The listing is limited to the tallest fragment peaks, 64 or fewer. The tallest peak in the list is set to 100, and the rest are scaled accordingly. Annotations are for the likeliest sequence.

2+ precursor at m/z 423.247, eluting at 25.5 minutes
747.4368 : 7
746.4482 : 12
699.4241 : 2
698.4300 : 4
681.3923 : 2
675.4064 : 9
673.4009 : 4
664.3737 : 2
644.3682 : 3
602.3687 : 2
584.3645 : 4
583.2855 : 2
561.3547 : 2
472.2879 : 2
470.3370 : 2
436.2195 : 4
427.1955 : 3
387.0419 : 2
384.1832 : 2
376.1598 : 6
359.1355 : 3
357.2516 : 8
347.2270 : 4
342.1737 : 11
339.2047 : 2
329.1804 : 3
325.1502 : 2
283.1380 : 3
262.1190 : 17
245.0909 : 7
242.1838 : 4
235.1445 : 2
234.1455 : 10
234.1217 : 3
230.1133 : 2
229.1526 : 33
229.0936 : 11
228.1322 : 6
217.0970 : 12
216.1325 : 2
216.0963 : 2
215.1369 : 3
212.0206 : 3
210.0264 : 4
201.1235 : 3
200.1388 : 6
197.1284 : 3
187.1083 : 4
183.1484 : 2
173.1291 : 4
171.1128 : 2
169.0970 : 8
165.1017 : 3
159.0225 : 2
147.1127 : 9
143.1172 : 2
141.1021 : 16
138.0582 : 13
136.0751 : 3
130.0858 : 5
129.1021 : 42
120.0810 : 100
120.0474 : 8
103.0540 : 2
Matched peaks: 120.0810 immonium F | 229.1526 y2 | 234.1217 a2 | 245.0909 b2-NH3 | 262.1190 b2 | 357.2516 y3 | 359.1355 b3-NH3 | 376.1598 b3 | 470.3370 y4 | 681.3923 y6-NH3 | 698.4300 y6
Putative peptide: FNNLKPI
Match confidence: 95%
Chemical formula: C40H64N10O10
Intensity explained: 39%
Cleavages seen: 5 of 6
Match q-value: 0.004
Protein match: tRNA nuclease WapA (wapA, Q07833)
Protein positions: 366-372
Peptide ends: one end was not made by the enzyme

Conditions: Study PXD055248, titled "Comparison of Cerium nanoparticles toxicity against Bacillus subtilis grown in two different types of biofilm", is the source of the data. Material from Bacillus subtilis was analysed. Experimental condition: strain: NCIB3610. enzyme=trypsin. What were the spectra measured on? Q Exactive.